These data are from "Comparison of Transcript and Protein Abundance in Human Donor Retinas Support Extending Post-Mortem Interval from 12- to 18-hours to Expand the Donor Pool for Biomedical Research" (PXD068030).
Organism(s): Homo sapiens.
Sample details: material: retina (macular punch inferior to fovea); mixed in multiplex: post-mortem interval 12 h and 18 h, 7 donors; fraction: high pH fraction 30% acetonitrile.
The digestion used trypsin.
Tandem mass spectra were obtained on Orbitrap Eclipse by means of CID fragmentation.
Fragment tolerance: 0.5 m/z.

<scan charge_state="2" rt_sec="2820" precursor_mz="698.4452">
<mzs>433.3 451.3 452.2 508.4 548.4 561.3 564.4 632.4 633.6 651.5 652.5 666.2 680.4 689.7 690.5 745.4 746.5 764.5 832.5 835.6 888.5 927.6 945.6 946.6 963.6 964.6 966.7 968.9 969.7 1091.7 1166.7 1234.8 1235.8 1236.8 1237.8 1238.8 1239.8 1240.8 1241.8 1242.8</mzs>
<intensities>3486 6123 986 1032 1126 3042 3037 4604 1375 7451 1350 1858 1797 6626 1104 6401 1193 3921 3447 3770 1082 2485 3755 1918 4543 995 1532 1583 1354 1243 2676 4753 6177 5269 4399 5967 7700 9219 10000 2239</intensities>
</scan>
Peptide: (tmtpro)-QQALSLK(tmtpro) (confidence 0.99)
Modifications: a TMTpro tag on the N-terminus and a TMTpro tag on K7; Monoisotopic mass: 1394.8742 Da; Bonds covered: 6 of 6; Precursor neutral mass: 1394.876 Da; Residues whose order the peaks leave open: none
Interpreted peaks:
y3 651.5
precursor-H2O^2+ 689.7
b4 745.4
y1 451.3
b3 632.4
y6 963.6
y4 764.5
y5 835.6
b6 945.6
b1 433.3
b5 832.5
b2 561.3
y2 564.4
b6-H2O 927.6
b3 13C 633.6
y3 13C 652.5
y6 13C 964.6
y1 13C 452.2